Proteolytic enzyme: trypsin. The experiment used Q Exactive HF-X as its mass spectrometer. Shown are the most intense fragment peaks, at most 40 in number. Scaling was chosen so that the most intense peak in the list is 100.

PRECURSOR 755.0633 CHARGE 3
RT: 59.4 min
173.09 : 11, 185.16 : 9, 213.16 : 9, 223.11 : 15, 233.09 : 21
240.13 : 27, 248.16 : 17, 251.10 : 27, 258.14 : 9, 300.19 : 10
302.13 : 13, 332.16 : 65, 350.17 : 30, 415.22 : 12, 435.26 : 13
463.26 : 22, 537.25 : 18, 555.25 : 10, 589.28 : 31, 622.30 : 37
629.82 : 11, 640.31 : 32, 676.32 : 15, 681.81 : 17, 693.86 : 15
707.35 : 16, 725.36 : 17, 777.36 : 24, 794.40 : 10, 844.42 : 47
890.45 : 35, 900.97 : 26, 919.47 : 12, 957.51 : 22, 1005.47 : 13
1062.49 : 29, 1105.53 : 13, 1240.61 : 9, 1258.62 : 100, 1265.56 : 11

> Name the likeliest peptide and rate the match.
- YSVLITAEKPVGDLTSPN(deam)ETK (fairly confident, 95%)

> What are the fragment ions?
248.16 y2 | 589.28 y5 | 676.32 y6 | 777.36 y7 | 890.45 y8 | 1005.47 y9 | 1062.49 y10 | 1258.62 y12 | 629.82 y12++ | 693.86 y13++ | 844.42 y16++ | 900.97 y17++ | 957.51 y18++ | 251.10 b2 | 350.17 b3 | 463.26 b4 | 1240.61 y12-H2O | 233.09 b2-H2O | 332.16 b3-H2O | 223.11 a2 | 435.26 a4 | 173.09 int TA | 185.16 int VL-CO | 213.16 int VL | 240.13 int EK-H2O | 258.14 int EK | 300.19 int SVL | 302.13 int TAE | 415.22 int ITAE

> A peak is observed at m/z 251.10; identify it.
Ion b2 is the peak at m/z 251.10: the first 2 residues (YS), charge 1+.

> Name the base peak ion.
The peak at m/z 1258.62 is y12: the last 12 residues (PVGDLTSPNETK), charge 1+.